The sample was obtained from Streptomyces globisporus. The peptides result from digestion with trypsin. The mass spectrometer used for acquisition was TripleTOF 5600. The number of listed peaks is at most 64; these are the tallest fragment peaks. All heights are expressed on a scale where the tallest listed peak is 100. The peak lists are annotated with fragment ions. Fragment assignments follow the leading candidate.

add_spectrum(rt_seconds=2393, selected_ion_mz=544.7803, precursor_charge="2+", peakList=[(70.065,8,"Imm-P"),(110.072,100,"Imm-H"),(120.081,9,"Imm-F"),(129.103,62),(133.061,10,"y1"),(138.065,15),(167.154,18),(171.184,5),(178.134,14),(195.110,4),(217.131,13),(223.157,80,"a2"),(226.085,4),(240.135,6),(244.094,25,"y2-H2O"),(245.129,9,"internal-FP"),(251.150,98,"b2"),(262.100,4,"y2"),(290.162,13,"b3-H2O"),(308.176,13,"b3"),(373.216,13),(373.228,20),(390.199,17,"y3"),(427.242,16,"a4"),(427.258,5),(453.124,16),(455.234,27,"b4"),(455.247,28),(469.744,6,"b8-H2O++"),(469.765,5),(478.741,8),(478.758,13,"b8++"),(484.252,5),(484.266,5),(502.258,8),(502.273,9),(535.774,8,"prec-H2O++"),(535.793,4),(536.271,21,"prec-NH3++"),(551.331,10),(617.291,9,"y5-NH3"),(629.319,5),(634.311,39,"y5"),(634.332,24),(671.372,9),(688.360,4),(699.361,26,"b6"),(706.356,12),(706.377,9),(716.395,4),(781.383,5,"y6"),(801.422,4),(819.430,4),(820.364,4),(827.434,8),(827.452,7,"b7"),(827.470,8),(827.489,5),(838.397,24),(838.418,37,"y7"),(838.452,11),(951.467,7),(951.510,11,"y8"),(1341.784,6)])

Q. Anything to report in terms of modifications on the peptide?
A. No, none.

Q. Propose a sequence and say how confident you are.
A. HLGFPFKEN
Match probability: 99%
Also possible: none in contention

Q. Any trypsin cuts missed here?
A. Missed cleavage count: 1; located after K7.

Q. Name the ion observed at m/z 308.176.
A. The peak at m/z 308.176 is assigned to b3, which represents the first 3 residues (HLG), charge 1+.

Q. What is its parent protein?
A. Large ribosomal subunit protein uL5 (rplE, A0ABN8UUK2), residues 177 to 185.

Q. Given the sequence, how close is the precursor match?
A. +0.9 ppm, based on a calculated m/z of 544.7798.